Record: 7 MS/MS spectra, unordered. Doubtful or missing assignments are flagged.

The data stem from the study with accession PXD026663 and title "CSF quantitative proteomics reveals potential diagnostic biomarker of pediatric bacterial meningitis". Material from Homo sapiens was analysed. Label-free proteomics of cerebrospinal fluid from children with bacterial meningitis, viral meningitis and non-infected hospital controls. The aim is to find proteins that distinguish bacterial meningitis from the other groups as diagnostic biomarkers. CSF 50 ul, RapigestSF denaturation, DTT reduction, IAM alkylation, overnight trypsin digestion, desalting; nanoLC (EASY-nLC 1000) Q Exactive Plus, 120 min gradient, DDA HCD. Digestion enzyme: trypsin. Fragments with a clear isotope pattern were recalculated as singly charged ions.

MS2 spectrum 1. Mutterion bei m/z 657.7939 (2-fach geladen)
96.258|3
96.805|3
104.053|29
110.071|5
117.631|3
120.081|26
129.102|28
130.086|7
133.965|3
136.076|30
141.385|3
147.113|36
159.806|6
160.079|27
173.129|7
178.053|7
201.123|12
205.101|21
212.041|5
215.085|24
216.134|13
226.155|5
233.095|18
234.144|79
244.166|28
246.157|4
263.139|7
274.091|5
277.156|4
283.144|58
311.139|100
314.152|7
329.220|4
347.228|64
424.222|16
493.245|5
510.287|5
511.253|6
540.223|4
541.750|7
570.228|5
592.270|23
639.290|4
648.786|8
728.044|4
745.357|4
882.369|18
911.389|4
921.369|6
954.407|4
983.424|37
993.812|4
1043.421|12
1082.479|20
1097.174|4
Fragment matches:
147.113	y1
244.166	y2
745.357	y6
882.369	y7
983.424	y8
1082.479	y9
541.750	y9 2+
592.270	y10 2+
233.095	b2
570.228	b5
911.389	b8
129.102	y1-H2O
130.086	y1-NH3
226.155	y2-H2O
215.085	b2-H2O
314.152	b3-H2O
205.101	a2
648.786	parent-H2O 2+
104.053	imm. M
Match: MTVTDQVNC[Carbamidomethyl]PK and a sodium ion in place of a proton (+21.982 Da), position not fixed by the fragments
Confidence in the match: highly likely

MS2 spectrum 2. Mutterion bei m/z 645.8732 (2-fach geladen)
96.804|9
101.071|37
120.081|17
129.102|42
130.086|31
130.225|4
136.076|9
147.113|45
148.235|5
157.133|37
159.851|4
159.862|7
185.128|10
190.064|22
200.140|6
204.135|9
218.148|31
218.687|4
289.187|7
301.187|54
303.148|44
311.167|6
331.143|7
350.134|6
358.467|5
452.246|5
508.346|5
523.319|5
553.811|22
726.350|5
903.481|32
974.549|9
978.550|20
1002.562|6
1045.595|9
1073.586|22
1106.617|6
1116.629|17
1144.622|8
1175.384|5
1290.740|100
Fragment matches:
147.113	y1
218.148	y2
289.187	y3
978.550	y9
1106.617	y10
553.811	y10 2+
185.128	b2
903.481	b8
1002.562	b9
1073.586	b10
1144.622	b11
129.102	y1-H2O
130.086	y1-NH3
200.140	y2-H2O
157.133	a2
1045.595	a10
1116.629	a11
1290.740	parent
101.071	imm. Q
Match: ALQDQLVLVAAK, carrying a sodium ion in place of a proton (+21.982 Da) at an undetermined site
Confidence in the match: highly likely

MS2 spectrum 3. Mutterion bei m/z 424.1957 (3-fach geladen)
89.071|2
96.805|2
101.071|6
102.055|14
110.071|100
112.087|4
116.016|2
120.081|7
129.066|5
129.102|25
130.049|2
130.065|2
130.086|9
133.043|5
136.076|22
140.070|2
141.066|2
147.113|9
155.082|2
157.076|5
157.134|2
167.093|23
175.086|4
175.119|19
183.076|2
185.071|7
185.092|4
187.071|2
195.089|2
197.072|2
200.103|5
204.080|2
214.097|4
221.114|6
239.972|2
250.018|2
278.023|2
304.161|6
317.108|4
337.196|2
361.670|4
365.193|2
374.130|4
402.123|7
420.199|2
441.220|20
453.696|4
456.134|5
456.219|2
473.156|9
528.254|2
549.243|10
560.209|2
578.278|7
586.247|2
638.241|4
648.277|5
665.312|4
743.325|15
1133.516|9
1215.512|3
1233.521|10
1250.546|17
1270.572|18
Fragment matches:
175.119	y1
420.199	y3
549.243	y4
743.325	y5
453.696	y6 2+
1133.516	y9
195.089	b2
365.193	b4
528.254	b5
361.670	b6 2+
167.093	a2
337.196	a4
1270.572	parent
102.055	imm. E
110.071	imm. H
112.087	imm. R-NH3
136.076	imm. Y
Match: HGGLYH[Carbamidomethyl]ENMR
Confidence in the match: more likely than not

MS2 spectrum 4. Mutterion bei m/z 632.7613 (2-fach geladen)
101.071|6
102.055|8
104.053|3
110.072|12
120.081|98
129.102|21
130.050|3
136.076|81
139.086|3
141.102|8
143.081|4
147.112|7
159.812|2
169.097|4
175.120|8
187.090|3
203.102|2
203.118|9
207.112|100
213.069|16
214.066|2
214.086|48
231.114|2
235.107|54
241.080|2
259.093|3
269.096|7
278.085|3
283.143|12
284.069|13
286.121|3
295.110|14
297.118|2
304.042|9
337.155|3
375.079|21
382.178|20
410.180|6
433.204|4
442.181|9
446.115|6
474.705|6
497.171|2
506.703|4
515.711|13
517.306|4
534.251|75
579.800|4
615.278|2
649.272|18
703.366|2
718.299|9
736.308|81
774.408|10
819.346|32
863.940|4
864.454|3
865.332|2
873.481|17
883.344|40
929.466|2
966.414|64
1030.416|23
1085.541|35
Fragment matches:
433.204	y3
534.251	y4
649.272	y5
736.308	y6
883.344	y7
442.181	y7 2+
1030.416	y8
515.711	y8 2+
235.107	b2
382.178	b3
130.050	y1-H2O
259.093	y2-H2O
718.299	y6-H2O
819.346	y7-CH4SO
865.332	y7-H2O
410.180	y7-CH4SO 2+
966.414	y8-CH4SO
506.703	y8-H2O 2+
207.112	a2
295.110	int. FM[Oxidation]
497.171	int. FM[Oxidation]SD
102.055	imm. E
104.053	imm. M
120.081	imm. F
136.076	imm. Y
Match: AYFM[Oxidation]SDTREE
Confidence in the match: almost certain
Explained intensity: 70%
Cleavages seen: 6 of 9

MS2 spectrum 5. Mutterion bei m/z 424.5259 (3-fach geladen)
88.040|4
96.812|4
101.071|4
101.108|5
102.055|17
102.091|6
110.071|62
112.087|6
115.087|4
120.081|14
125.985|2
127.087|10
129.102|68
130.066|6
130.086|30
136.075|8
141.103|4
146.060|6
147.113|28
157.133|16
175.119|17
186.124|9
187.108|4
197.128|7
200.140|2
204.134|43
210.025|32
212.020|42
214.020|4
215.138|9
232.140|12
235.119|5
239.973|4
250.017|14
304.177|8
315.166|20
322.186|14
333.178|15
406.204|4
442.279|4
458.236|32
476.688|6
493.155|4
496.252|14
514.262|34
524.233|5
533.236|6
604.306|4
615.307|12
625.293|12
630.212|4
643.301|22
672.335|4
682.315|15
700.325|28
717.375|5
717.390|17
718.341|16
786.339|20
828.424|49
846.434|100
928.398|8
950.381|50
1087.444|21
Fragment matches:
175.119	y1
232.140	y2
458.236	y4
950.381	y8
1087.444	y9
322.186	b3
304.177	b3-H2O
157.133	a2
493.155	int. PEE[Cation:Na]D
88.040	imm. D
102.055	imm. E
110.071	imm. H
112.087	imm. R-NH3
Match: ALHPEEDPEGR plus a sodium ion in place of a proton (+21.982 Da), site not determined
Confidence in the match: highly likely

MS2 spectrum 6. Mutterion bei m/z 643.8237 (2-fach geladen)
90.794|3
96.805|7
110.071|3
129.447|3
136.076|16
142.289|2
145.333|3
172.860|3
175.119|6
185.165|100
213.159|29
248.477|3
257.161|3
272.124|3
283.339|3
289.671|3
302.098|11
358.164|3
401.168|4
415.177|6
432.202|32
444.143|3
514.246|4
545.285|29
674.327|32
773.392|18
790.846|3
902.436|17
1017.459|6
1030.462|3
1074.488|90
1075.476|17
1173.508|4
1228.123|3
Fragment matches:
175.119	y1
432.202	y3
545.285	y4
674.327	y5
773.392	y6
902.436	y7
1017.459	y8
1074.488	y9
213.159	b2
514.246	b5
415.177	y3-NH3
185.165	a2
272.124	int. VGD
302.098	int. GDE
401.168	int. VGDE
Match: LVGDEVELPC[Carbamidomethyl]R
Confidence in the match: almost certain
Explained intensity: 82%
Cleavages seen: 8 of 10

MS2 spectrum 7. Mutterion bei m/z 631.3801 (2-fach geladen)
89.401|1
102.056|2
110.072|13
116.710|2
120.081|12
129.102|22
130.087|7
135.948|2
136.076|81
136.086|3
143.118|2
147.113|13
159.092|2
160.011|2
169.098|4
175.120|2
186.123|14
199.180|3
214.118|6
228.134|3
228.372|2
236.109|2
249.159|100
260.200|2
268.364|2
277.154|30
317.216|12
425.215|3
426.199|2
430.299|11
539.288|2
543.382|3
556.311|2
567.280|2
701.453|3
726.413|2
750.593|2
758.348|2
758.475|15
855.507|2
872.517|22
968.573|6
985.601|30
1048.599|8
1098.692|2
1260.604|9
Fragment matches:
147.113	y1
260.200	y2
317.216	y3
430.299	y4
543.382	y5
701.453	y7
758.475	y8
872.517	y9
985.601	y10
1098.692	y11
277.154	b2
129.102	y1-H2O
130.087	y1-NH3
968.573	y10-NH3
249.159	a2
228.134	int. LN
136.076	imm. Y
Match: YILNGGTLLGLK
Confidence in the match: almost certain
Explained intensity: 77%
Cleavages seen: 10 of 11